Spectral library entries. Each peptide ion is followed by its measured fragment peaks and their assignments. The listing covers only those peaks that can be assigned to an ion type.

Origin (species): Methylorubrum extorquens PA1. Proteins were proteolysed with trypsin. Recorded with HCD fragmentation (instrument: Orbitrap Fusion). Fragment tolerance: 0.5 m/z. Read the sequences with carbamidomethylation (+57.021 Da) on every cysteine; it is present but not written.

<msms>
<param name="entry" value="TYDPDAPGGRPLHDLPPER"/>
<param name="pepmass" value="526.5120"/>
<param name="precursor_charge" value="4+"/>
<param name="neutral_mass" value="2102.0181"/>
<masses>136.2 175.1 237.1 265.1 380.2 401.3 481.1 498.2 504.7 575.5 611.4 612.4 672.6 721.2 756.7</masses>
<heights>6 8 51 7 5 2 24 14 13 10 18 6 10 100 23</heights>
<ann>"imm. Y" "y1" "a2" "b2" "b3" "y3" "y13 3+ or y4-NH3" "y4" "y14 3+" "y16 3+" "y5" "y5 M+1" "y12 2+" "y13 2+" "y14 2+"</ann>
</msms>
Reliability: confident, 99%

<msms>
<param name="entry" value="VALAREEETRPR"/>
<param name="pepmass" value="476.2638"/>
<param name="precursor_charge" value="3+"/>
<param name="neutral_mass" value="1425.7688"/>
<masses>143.1 158.1 171.1 175.0 256.2 265.1 272.1 329.7 355.1 394.2 459.1 470.5 529.4 664.4 898.6 916.5</masses>
<heights>13 11 16 14 23 100 14 39 13 19 34 40 17 32 38 13</heights>
<ann>"a2" "y1-NH3" "b2" "y1" "a3 or b5 2+" "y4 2+" "y2" "y5 2+" "b4" "y6 2+" "y7 2+" "precursor-H2O 3+" "y4" "y11 2+" "b8" "y7"</ann>
</msms>
Reliability: confident, 99%

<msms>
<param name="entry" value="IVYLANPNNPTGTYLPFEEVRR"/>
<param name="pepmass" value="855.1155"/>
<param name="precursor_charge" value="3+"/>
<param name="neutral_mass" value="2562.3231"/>
<masses>136.2 175.2 185.3 213.0 331.2 376.2 461.4 630.9 683.9 688.5 734.3 783.1 840.4 945.7 1002.7 1038.2 1094.8 1176.3</masses>
<heights>6 6 25 22 8 15 8 16 9 7 6 27 13 100 53 66 23 41</heights>
<ann>"imm. Y" "y1" "a2" "b2" "y2" "b3" "a4" "y16 3+" "y11 2+" "y5" "y12 2+" "y13 2+" "y14 2+" "y16 2+" "y17 2+" "y18 2+" "y19 2+" "y20 2+"</ann>
</msms>
Reliability: confident, 99%

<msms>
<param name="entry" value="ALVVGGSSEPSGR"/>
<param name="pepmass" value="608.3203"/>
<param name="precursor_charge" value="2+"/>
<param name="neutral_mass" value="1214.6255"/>
<masses>157.2 185.1 284.1 355.3 383.2 384.2 399.1 412.3 416.2 466.7 497.3 632.4 719.5 776.5 777.6 815.5 833.4 834.5 932.5 933.5 1031.6</masses>
<heights>22 54 73 8 11 3 3 3 29 10 3 17 10 26 9 6 100 28 36 13 4</heights>
<ann>"a2 or y1-H2O" "b2" "b3" "a4" "b4" "b4 M+1" "y4-NH3" "a5" "y4" "y10 2+" "b6" "y6" "y7" "y8" "y8 M+1" "y9-H2O" "y9" "y9 M+1" "y10" "y10 M+1" "y11"</ann>
</msms>
Reliability: confident, 99%

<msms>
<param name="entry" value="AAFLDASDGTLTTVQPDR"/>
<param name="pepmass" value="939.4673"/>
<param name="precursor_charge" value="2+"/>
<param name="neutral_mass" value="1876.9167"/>
<masses>120.2 175.1 290.1 370.2 387.2 388.2 515.3 516.2 518.2 614.4 715.4 716.5 816.4 904.4 1087.7 1289.7</masses>
<heights>81 46 81 21 100 25 82 29 19 38 60 22 23 19 26 22</heights>
<ann>"imm. F" "y1" "y2 or b3" "y3-NH3" "y3" "y3 M+1" "y4" "y4 M+1" "b5" "y5" "y6" "y6 M+1" "y7" "y17 2+" "y10" "y12"</ann>
</msms>
Reliability: confident, 99%